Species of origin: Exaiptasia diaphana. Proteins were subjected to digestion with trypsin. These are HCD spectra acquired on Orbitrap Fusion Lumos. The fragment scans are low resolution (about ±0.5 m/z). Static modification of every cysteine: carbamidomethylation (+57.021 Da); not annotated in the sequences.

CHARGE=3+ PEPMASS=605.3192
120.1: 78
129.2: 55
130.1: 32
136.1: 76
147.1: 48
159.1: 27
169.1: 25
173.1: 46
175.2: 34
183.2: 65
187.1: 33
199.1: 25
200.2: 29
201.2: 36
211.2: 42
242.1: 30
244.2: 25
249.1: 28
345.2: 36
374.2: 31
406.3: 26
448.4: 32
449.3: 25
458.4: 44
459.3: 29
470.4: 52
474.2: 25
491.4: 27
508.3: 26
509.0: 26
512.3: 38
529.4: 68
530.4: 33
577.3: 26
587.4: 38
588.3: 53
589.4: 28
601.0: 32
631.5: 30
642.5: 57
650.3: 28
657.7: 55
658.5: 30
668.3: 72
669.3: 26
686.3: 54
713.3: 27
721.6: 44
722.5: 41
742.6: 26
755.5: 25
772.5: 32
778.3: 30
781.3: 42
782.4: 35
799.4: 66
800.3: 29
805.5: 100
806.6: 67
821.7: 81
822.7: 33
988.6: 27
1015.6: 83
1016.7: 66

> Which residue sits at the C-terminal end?
Arginine [R].

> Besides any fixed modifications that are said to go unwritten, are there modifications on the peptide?
None to report.

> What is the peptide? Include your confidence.
HDGSDSSIPIYIAILGR 0.99

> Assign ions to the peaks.
136.1,immonium Y
175.2,y1
199.1,b4 2+
345.2,y3
458.4,y4
508.3,y9 2+
512.3,b5 or y5-NH3
529.4,y5
642.5,y6
668.3,b7-H2O
669.3,b7-H2O isotope
686.3,b7
799.4,b8
800.3,b8 isotope
805.5,y7
806.6,y7 isotope
1015.6,y9
1016.7,y9 isotope

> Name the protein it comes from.
Cytochrome b5 heme-binding domain-containing protein (A0A913Y533), residues 97 to 113.

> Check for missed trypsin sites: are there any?
No missed cleavages.

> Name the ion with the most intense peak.
The ion y7 accounts for m/z 805.5: the last 7 residues (YIAILGR), charge 1+.

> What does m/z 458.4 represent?
The peak at m/z 458.4 is assigned to y4, which represents the last 4 residues (ILGR), charge 1+.